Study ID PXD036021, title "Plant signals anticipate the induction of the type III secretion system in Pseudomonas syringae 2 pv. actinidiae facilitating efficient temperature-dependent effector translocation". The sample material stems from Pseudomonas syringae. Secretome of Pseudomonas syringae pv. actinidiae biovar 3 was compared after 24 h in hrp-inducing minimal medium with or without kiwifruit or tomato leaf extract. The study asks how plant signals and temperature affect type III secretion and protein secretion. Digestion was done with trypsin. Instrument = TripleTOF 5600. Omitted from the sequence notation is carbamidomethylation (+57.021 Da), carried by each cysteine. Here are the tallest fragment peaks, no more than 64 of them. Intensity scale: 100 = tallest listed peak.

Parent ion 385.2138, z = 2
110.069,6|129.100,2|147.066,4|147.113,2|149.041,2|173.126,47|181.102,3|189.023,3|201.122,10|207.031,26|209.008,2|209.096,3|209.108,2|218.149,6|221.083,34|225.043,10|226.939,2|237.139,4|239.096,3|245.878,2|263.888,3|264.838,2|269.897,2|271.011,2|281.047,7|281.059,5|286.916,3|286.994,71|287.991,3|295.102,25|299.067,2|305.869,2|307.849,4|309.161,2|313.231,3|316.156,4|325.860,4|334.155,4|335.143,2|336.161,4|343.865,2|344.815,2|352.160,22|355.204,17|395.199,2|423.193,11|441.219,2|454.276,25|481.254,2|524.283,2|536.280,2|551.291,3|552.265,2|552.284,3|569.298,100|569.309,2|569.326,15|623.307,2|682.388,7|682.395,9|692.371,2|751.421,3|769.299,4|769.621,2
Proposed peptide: SLDVHAK (firm, 99%)
Mods: none | Share of listed intensity explained: 28% | Bond coverage: 6 of 6 | Measured neutral mass: 768.413 Da | Residues whose order the peaks leave open: none
Annotated peaks: H immonium 110.07, y1-H2O 129.10, y1 147.11, a2 173.13, b2 201.12, y2 218.15, b3 316.16, internal-DVH 352.16, y3 355.20, y4 454.28, a5 524.28, y5-H2O 551.29, b5 552.28, y5 569.31, b6 623.31, y6 682.39